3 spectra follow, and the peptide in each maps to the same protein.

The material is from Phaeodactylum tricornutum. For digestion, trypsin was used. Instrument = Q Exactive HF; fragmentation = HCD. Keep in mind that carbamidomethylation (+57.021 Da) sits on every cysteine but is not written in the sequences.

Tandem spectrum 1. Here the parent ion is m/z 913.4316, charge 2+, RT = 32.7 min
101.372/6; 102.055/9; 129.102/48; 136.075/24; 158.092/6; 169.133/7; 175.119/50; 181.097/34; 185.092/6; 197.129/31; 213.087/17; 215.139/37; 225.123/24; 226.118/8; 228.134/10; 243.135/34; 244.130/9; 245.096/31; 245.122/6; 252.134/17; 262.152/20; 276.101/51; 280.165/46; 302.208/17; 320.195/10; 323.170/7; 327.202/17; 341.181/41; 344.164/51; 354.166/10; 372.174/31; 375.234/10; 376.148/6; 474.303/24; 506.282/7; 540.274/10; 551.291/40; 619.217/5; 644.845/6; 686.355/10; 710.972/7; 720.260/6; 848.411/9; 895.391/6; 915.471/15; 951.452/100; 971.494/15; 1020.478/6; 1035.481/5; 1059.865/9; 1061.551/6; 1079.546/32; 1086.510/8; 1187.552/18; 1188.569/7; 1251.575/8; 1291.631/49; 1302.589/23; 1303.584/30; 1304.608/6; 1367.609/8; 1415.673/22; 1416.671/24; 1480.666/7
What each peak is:
175.12	y1 +R
551.29	y4 +YNV
951.45	y8
1079.55	y9 +K
540.27	y9²⁺
1291.63	y11 +PD
243.14	b2 +EL
372.17	b3 +E
158.09	y1-NH3
1061.55	y9-H2O
225.12	b2-H2O
354.17	b3-H2O
102.06	a1
215.14	a2
341.18	int PDK
376.15	int YPD
136.08	imm Y
Best candidate: ELEYPDKPSTDYNVR [near certain, 99%]

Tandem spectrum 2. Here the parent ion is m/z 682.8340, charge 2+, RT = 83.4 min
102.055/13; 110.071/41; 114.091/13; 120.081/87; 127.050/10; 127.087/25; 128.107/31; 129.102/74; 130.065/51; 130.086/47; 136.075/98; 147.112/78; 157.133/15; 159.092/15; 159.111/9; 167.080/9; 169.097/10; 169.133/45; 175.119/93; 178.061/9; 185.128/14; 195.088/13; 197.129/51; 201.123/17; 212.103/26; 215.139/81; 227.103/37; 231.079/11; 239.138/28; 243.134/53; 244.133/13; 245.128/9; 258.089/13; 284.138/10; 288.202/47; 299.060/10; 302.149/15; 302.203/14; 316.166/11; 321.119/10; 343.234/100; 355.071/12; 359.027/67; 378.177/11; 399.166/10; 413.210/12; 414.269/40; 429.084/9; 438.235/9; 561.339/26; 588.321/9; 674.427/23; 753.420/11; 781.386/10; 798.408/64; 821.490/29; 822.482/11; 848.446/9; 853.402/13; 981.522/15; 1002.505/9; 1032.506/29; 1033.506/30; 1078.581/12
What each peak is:
147.11	y1 +K
343.23	y3 +PV
414.27	y4 +A
561.34	y5 +F
674.43	y6 +L
821.49	y7 +F
981.52	y8 +C
1078.58	y9 +P
129.10	y1-H2O
130.09	y1-NH3
316.17	int FAP
120.08	imm F
Best candidate: DNGPCFLFAPVK [near certain, 99%]

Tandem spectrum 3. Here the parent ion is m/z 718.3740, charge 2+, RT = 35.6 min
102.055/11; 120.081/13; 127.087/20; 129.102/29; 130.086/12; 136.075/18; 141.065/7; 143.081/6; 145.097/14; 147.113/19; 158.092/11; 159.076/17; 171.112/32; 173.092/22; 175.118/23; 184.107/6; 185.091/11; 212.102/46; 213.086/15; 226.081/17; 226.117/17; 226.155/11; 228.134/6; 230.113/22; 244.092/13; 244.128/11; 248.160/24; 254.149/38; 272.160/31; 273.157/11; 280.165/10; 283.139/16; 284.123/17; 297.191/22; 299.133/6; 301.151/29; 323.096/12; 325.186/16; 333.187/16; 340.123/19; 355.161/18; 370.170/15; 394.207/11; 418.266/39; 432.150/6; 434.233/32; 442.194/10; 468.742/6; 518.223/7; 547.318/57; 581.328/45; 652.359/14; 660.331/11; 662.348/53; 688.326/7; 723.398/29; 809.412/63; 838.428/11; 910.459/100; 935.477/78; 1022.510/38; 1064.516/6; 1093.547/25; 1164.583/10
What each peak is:
147.11	y1 +K
248.16	y2 +T
418.27	y4 +GL
581.33	y5 +Y
652.36	y6 +A
723.40	y7 +A
838.43	y8 +D
935.48	y9 +P
1022.51	y10 +S
1093.55	y11 +A
1164.58	y12 +A
171.11	b2 +IG
272.16	b3 +T
129.10	y1-H2O
130.09	y1-NH3
254.15	b3-H2O
325.19	b4-H2O
212.10	int GTA-H2O
226.12	int TAA-H2O
230.11	int GTA
244.13	int TAA
284.12	int PDA
301.15	int GTAA
355.16	int PDAA
518.22	int PDAAY
136.08	imm Y
Best candidate: IGTAASPDAAYGLTK [near certain, 99%]

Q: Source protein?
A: Transketolase-like pyrimidine-binding domain-containing protein (PTTT1_LOCUS10508, A0A8J9SH34).

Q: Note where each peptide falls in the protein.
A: ELEYPDKPSTDYNVR (370-384), IGTAASPDAAYGLTK (563-577), DNGPCFLFAPVK (582-593).

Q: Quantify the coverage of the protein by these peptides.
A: Of the 753 residues in the protein, the peptides cover 42, or 6%.